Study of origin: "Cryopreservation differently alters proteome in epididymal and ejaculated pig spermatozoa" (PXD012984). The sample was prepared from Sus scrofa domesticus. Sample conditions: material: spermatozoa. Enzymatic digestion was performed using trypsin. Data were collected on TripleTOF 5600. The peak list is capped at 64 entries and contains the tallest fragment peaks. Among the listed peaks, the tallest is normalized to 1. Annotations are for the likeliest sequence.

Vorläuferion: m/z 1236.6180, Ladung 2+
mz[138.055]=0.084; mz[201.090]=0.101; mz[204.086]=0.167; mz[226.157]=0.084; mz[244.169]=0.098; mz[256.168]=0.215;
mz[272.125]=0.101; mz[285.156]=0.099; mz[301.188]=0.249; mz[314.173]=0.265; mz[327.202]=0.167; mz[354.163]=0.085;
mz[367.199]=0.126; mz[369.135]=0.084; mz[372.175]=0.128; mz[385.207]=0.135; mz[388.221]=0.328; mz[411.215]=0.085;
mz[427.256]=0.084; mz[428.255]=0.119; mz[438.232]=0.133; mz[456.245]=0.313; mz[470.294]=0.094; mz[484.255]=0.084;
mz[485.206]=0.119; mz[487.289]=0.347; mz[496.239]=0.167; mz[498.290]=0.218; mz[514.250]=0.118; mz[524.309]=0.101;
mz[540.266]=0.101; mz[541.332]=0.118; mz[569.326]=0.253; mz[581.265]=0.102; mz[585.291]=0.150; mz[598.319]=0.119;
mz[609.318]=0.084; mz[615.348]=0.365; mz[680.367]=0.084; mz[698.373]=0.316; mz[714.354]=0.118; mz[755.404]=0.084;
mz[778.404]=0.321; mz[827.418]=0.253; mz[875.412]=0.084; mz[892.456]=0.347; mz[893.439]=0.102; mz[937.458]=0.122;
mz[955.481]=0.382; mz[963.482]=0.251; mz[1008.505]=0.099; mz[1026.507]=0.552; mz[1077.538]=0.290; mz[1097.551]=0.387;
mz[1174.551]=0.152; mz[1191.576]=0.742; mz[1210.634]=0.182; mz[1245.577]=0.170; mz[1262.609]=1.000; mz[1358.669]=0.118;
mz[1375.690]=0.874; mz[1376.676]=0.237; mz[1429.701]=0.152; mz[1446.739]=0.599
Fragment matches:
244.169	y2
301.188	y3
388.221	y4
487.289	y5
615.348	y6
778.404	y7
892.456	y8
963.482	y9
1077.538	y10
1191.576	y11
1262.609	y12
1375.690	y13
1446.739	y14
256.168	b3
327.202	b4
456.245	b5
569.326	b6
698.373	b7
827.418	b8
955.481	b9
1026.507	b10
1097.551	b11
1210.634	b12
226.157	y2-18
598.319	y6-17
875.412	y8-17
1174.551	y11-17
1245.577	y12-17
1358.669	y13-17
1429.701	y14-17
438.232	b5-18
680.367	b7-18
937.458	b9-18
1008.505	b10-18
541.332	a6
314.173	int(LAE)
372.175	int(ELE)
385.207	int(ALAE)
427.256	int(LAEL)
Interpretation: AALAELEEQAALANNANYQVSGPK - confident
Elemental formula: C106H170N30O38 | Calculated mass: 2471.2292 Da | Precursor mass error: -3.1 ppm | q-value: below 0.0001 | Measured neutral mass: 2471.221 Da